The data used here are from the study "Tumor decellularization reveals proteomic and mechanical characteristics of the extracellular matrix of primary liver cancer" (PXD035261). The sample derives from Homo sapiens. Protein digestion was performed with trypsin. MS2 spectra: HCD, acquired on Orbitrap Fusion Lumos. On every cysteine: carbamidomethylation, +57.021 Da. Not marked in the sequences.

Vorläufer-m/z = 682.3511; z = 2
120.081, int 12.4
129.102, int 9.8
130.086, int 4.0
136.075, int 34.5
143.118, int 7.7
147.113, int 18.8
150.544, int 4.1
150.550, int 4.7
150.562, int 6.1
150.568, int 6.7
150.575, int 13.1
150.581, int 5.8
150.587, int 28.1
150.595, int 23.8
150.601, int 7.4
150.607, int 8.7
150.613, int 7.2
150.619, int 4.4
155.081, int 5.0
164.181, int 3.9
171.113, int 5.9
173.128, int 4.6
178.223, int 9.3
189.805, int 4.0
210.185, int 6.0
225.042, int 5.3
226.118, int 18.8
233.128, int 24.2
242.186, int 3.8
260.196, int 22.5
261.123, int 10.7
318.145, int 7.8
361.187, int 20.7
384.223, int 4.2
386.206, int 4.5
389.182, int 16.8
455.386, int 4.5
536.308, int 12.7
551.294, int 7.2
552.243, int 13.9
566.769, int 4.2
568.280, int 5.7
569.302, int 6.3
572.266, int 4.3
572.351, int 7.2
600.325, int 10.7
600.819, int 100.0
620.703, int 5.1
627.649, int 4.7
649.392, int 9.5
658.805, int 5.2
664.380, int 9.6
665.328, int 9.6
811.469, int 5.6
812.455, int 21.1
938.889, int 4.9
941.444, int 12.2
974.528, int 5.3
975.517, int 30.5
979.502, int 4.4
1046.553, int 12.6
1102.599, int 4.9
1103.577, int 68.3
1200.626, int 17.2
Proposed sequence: YPGAYYIFQ(deam)IK (0.98)
Molecular formula: C69H94N12O17 | Calculated mass: 1362.6860 Da | Precursor mass error: +1.2 ppm | Matched intensity: 64% | Bonds covered: 9 of 10 | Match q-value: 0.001 | Protein's organism: Homo sapiens | Observed mass: 1362.688 Da
Peak annotations: imm F 120.081, y1-H2O 129.102, y1-NH3 130.086, imm Y 136.075, y1 147.113, int PG 155.081, int PGA 226.118, a2 233.128, y2-H2O 242.186, y2 260.196, b2 261.123, b3 318.145, a4 361.187, b4 389.182, y4 536.308, b5 552.243, y10²⁺ 600.819, y5 649.392, int PGAYYI 665.328, y6 812.455, y7 975.517, y8 1046.553, y9 1103.577, y10 1200.626